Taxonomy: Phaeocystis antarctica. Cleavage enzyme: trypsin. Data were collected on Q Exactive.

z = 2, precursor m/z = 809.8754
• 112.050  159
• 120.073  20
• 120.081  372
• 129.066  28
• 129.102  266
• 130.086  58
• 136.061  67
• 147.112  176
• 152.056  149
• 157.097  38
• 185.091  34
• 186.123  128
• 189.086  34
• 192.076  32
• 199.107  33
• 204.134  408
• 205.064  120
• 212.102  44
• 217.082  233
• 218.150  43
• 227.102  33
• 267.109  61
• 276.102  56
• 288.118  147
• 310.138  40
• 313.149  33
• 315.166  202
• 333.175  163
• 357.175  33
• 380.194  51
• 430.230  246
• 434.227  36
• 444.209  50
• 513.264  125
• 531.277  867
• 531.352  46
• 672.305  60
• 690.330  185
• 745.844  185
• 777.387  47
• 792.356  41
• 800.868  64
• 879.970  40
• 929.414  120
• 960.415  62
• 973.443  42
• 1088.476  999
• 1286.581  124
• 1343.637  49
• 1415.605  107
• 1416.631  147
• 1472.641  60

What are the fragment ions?
y1	147.112
y2	204.134
y3	333.175
y4	434.227
y5	531.277
y9	929.414
y14	1343.637
y14++	672.305
y15++	745.844
b2	129.066
b8	690.330
b11	973.443
b12	1088.476
b14	1286.581
b15	1415.605
b16	1472.641
y1-H2O	129.102
y1-NH3	130.086
y2-H2O	186.123
y3-H2O	315.166
y5-H2O	513.264
parent-H2O++	800.868
PT internal	199.107
TEG internal	288.118
imm(F)	120.081

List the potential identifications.
GAFGGSGRPGEDPTEGK (prob. 0.99)

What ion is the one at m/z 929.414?
What appears at m/z 929.414 is y9, namely the last 9 residues (PGEDPTEGK), charge 1+.